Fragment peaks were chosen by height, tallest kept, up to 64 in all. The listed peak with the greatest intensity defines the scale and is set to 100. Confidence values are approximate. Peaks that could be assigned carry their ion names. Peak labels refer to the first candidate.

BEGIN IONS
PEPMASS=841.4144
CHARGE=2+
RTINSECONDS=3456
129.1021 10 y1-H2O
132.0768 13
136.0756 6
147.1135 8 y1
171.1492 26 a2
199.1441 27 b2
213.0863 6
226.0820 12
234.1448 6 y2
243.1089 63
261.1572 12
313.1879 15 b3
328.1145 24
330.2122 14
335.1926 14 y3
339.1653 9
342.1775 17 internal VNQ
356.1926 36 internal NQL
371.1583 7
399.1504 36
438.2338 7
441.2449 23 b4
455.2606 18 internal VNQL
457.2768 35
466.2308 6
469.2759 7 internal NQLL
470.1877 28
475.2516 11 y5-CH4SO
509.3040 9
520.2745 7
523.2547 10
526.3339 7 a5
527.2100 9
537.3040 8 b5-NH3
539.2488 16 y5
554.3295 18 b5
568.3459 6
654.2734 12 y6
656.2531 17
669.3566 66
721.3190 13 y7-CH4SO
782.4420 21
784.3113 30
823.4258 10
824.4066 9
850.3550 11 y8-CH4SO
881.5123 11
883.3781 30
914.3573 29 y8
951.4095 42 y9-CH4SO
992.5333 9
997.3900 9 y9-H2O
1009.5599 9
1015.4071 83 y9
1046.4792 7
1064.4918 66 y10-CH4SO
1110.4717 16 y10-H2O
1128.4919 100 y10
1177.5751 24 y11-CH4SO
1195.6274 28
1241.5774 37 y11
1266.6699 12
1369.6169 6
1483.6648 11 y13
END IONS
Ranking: {"VVNQLLTEMDGM(+15.99)TSK": 0.70, "VVNQLLTEM(+15.99)DGMTSK": 0.30}
Organism: Sordaria macrospora
Precursor neutral mass: 1680.814 Da

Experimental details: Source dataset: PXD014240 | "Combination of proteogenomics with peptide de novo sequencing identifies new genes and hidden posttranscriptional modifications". Sample source (organism): Sordaria macrospora. Recorded for this sample: strain: R19027 (wild type); genotype: wild type; genome: PRJNA391581; material: mycelium; time: 7 days; medium: BMM liquid medium; method: trypsin digestion, pH 8. For digestion, trypsin was used.